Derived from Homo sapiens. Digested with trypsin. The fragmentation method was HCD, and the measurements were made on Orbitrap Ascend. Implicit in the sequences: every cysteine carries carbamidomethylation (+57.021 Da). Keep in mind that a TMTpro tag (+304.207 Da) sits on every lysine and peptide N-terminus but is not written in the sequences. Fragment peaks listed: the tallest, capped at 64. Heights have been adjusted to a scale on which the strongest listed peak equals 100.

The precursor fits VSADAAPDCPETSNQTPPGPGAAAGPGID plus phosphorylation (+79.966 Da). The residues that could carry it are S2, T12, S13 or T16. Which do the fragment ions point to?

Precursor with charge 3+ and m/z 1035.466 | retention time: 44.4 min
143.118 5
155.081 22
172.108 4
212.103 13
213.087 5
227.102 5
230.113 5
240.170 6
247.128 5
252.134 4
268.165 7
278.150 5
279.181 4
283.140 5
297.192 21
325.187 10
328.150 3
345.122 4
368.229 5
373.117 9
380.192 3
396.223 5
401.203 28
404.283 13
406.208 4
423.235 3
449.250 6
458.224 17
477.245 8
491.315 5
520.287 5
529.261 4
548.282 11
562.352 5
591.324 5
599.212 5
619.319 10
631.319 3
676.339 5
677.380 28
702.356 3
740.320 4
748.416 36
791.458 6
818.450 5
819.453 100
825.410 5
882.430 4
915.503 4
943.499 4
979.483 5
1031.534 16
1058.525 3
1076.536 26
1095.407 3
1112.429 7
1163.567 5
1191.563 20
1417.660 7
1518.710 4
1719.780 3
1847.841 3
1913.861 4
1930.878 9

Assigned site T16: VSADAAPDCPETSNQT(+79.97)PPGPGAAAGPGID. With the modification on T16 there is a fit to b14 at 1719.780 and b15 at 1847.841; with it on S13 there is not. The assignment to T16 agrees with b12 at 1518.710, b14 at 1719.780 and b15 at 1847.841, while the assignment to T12 does not. The evidence from b4 at 677.380, b5 at 748.416 and b6 at 819.453 fits T16 and not S2.

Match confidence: 0.98
Peak annotations:
m/z 247.128: y2
m/z 401.203: y4
m/z 458.224: y5
m/z 529.261: y6
m/z 825.410: y10
m/z 882.430: y11
m/z 979.483: y12
m/z 1076.536: y13
m/z 404.283: b1
m/z 491.315: b2
m/z 562.352: b3
m/z 677.380: b4
m/z 748.416: b5
m/z 819.453: b6
m/z 1031.534: b8
m/z 1191.563: b9
m/z 1417.660: b11
m/z 1518.710: b12
m/z 1719.780: b14
m/z 1847.841: b15
m/z 1058.525: y13-H2O
m/z 1930.878: b16-H3PO4
m/z 791.458: a6
m/z 1163.567: a9
m/z 155.081: internal PG
m/z 212.103: internal GPG
m/z 213.087: internal PD
m/z 227.102: internal PE
m/z 252.134: internal PPG
m/z 268.165: internal PGI
m/z 283.140: internal GPGA
m/z 325.187: internal GPGI
m/z 328.150: internal PET
m/z 373.117: internal PDC
m/z 380.192: internal PGPGA
m/z 406.208: internal PPGPG
m/z 477.245: internal PPGPGA
m/z 599.212: internal PDCPE